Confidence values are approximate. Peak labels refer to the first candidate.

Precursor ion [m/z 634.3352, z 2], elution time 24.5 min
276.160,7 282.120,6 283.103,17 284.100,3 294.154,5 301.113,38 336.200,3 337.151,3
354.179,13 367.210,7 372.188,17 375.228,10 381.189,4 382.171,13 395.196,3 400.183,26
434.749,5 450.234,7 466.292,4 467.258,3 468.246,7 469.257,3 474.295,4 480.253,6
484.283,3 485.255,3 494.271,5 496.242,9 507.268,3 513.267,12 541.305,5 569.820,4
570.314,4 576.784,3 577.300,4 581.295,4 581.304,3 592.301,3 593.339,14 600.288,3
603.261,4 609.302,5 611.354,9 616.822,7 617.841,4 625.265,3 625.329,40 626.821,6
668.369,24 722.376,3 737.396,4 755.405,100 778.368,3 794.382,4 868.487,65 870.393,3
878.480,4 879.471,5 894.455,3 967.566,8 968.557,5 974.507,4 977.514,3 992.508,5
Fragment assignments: 276.160 [y2] | 282.120 [int. SGH] | 283.103 [b3-H2O] | 294.154 [int. GHV] | 301.113 [b3] | 372.188 [a4] | 375.228 [y3] | 381.189 [int. SGHV] | 382.171 [b4-H2O] | 400.183 [b4] | 434.749 [y8++] | 474.295 [y4] | 484.283 [y9++] | 496.242 [b5-NH3] | 513.267 [b5] | 541.305 [y10++] | 569.820 [y11++] | 593.339 [y5-H2O] | 600.288 [b6] | 611.354 [y5] | 625.329 [precursor-H2O++] | 668.369 [y6] | 737.396 [y7-H2O] | 755.405 [y7] | 794.382 [b8] | 868.487 [y8] | 967.566 [y9] | 974.507 [b10-H2O] | 992.508 [b10]
Rank 1: EGNVISGHVVEK
Conf.: 99%
PTMs: none
Formula: C54H90N16O19
Calculated monoisotopic mass: 1266.6568 Da
Error: -0.8 ppm
Observed mass: 1266.656 Da

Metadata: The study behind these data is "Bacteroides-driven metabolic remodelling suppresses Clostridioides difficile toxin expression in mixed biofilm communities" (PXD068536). Source organism: Phocaeicola dorei CL02T00C15. Sample details: strain: CL02T00C15; medium: SAB+ broth. The sample was digested using trypsin. Instrument for these spectra: timsTOF Pro.